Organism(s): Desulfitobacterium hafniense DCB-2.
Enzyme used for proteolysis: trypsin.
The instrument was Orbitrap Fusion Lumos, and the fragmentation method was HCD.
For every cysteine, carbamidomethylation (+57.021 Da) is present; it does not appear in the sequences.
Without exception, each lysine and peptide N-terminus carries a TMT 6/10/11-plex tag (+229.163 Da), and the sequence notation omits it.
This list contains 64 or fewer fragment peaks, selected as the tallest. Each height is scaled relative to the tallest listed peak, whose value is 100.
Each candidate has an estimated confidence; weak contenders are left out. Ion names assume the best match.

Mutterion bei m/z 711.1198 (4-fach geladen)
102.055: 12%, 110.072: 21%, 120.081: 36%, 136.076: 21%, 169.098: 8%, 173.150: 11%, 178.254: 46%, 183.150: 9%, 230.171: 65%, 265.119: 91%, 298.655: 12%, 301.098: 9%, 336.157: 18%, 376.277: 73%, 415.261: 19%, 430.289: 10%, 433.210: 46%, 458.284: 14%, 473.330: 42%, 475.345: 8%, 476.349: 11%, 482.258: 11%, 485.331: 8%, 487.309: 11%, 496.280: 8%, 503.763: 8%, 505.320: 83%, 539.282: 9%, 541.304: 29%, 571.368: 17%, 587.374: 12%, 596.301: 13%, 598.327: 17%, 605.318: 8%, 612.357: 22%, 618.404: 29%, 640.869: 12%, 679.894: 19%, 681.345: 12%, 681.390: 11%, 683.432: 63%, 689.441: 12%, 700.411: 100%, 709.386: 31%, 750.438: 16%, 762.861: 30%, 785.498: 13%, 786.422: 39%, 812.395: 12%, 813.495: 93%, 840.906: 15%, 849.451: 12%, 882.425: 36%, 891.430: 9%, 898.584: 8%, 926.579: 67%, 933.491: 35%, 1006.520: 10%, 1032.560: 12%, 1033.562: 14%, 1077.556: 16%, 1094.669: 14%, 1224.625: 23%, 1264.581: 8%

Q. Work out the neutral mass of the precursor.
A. 2840.450 Da, where the mass equals 4 times (m/z − 1.00728).

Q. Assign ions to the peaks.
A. 102.055 -> imm. E, 110.072 -> imm. H, 120.081 -> imm. F, 230.171 -> whole tag, 298.655 -> b3++, 376.277 -> y1, 482.258 -> b2, 487.309 -> y2-H2O, 503.763 -> b7++, 505.320 -> y2, 539.282 -> b8++, 596.301 -> b3, 618.404 -> y3, 681.345 -> b10++, 681.390 -> a4, 689.441 -> y4, 709.386 -> b4, 762.861 -> b11++, 812.395 -> b12++, 840.906 -> b13++, 882.425 -> b14-H2O++, 891.430 -> b14++, 1006.520 -> b7, 1077.556 -> b8, 1224.625 -> b9

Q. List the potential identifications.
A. HDNLPEAAFHM[+31.9898]VGTIEEAIEK
Estimated confidence: 0.90

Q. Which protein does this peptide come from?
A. ATP synthase subunit beta (atpD, B8FZ34), residues 439 to 459.

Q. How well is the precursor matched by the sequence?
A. Since the calculated m/z is 711.1178, the error works out to +2.8 ppm.

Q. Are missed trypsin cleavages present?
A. Zero missed sites.